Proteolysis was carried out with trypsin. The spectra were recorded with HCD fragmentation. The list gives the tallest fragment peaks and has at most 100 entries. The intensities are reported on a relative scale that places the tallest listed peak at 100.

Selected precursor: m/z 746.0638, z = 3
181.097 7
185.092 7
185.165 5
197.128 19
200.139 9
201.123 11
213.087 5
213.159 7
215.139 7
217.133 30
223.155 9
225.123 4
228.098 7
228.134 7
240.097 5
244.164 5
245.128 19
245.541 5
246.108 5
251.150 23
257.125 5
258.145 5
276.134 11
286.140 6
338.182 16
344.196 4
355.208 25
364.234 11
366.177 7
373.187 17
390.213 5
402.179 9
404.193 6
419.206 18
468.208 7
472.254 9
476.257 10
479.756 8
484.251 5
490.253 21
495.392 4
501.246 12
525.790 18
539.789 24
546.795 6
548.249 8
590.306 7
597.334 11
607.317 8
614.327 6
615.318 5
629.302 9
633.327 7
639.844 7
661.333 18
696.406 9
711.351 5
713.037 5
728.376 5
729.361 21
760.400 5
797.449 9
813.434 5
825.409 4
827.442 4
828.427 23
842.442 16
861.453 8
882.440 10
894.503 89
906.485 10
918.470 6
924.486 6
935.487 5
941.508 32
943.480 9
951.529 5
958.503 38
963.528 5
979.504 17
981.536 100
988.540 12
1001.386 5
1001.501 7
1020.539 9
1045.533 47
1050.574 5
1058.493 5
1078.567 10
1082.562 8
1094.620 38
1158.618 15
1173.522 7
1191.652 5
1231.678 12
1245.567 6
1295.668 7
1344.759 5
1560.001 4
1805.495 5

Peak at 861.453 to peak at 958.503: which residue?
Observed difference: 97.050. Matching residue: proline (P). Residue mass: 97.053.

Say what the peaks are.
419.206 is y3 +PM[Oxidation]R; 548.249 is y4 +E; 661.333 is y5 +L; 760.400 is y6 +V; 861.453 is y7 +T; 958.503 is y8 +P; 479.756 is y8++; 1045.533 is y9 +S; 1158.618 is y10 +I; 1295.668 is y11 +H; 1020.539 is y17++; 713.037 is y18+++ +P; 197.128 is b2 +VP; 344.196 is b3 +F; 472.254 is b4 +Q; 828.427 is b7 +QLD; 941.508 is b8 +L; 1078.567 is b9 +H; 539.789 is b9++; 1191.652 is b10 +I; 639.844 is b11++ +S; 355.208 is y3-CH4SO; 402.179 is y3-NH3; 484.251 is y4-CH4SO; 597.334 is y5-CH4SO; 696.406 is y6-CH4SO; 797.449 is y7-CH4SO; 894.503 is y8-CH4SO; 981.536 is y9-CH4SO; 1094.620 is y10-CH4SO; 1231.678 is y11-CH4SO; 1344.759 is y12-CH4SO; 924.486 is b8-NH3; 1050.574 is a9; 286.140 is int(SPT); 338.182 is int(HIS); 364.234 is int(LHI); 366.177 is int(DLH); 373.187 is int(PFQ); 404.193 is int(FQQ); 501.246 is int(PFQQ); 614.327 is int(PFQQL); 729.361 is int(PFQQLD)

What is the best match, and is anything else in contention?
VPFQQLDLHISPTVLEPM[Oxidation]R
Match confidence: confident
Next best: nothing close